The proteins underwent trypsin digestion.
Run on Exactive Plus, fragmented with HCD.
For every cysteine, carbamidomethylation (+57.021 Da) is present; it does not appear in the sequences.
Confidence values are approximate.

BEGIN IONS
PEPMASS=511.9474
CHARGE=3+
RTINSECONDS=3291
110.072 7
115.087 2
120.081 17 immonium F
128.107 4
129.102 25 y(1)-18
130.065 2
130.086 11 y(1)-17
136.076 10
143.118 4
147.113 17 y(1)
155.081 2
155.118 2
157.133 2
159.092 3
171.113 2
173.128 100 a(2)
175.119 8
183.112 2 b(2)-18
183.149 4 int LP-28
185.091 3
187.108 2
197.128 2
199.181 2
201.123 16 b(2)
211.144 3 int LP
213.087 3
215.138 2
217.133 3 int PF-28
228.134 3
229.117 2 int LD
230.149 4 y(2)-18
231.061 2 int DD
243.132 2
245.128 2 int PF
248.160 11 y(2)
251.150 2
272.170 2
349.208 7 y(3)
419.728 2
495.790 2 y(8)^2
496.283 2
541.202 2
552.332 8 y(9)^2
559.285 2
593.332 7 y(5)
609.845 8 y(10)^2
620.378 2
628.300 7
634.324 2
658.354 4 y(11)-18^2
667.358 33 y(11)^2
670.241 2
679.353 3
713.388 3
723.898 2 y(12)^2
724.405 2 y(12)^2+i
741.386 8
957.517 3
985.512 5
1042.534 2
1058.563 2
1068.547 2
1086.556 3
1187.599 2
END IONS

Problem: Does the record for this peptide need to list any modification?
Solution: No, none.

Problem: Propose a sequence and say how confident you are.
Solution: SLDDLQRLPFTTK
ID confidence: 99%

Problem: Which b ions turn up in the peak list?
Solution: b2.

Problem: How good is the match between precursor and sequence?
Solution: theoretical_mz=511.9472; error=+0.3 ppm.

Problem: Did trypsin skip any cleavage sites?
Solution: The number of missed sites is 1: after R7.